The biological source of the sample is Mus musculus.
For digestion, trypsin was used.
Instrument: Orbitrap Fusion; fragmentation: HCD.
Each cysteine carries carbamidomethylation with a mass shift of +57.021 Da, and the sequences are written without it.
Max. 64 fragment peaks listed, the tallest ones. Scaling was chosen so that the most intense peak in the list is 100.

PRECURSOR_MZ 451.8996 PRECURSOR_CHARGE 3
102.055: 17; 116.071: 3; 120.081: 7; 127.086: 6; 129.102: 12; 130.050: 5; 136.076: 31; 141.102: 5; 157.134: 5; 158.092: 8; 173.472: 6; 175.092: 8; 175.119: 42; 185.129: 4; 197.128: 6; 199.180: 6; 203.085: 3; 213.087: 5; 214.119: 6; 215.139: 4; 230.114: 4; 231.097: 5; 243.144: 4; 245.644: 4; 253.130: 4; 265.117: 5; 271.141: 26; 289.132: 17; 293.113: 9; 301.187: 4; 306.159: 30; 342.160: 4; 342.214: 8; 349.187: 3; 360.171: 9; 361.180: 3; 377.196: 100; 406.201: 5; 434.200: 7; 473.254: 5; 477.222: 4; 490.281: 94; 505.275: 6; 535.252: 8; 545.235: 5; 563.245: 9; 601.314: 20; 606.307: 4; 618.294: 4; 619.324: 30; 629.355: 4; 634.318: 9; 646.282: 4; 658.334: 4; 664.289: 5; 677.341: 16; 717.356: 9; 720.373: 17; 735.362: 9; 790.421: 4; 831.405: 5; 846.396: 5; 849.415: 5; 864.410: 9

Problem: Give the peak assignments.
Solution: 377.20 (y3); 490.28 (y4); 175.12 (y1); 136.08 (imm(Y)); 619.32 (y5); 306.16 (y2); 601.31 (y5-H2O); 289.13 (y2-NH3); 720.37 (y6); 102.06 (imm(E)); 677.34 (precursor^2+); 864.41 (b6); 717.36 (b5-H2O); 634.32 (b4); 360.17 (y3-NH3); 293.11 (int(YE)); 735.36 (b5); 535.25 (int(K[GG]YE)); 342.21 (b2); 175.09 (int(AM-CO)); 158.09 (y1-NH3); 505.28 (b3); 265.12 (int(YE-CO)); 849.42 (y7); 831.41 (y7-H2O); 213.09 (int(ET-H2O)); 846.40 (b6-H2O); 473.25 (y4-NH3); 157.13 (int(LA-CO)); 231.10 (int(ET)); 185.13 (int(LA)); 245.64 (y4^2+); 203.09 (int(AM))

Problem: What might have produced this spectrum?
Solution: VK[GG]YETELAMR
Confidence: almost certain

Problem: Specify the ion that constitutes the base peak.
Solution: The m/z 377.196 peak is y3, meaning the last 3 residues (AMR), charge 1+.

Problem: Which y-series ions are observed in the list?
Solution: y1, y2, y3, y4, y5, y6 and y7.

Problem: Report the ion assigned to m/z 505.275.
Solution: m/z 505.275: b3, the first 3 residues (VKY), charge 1+.

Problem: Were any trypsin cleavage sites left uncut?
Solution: No, none.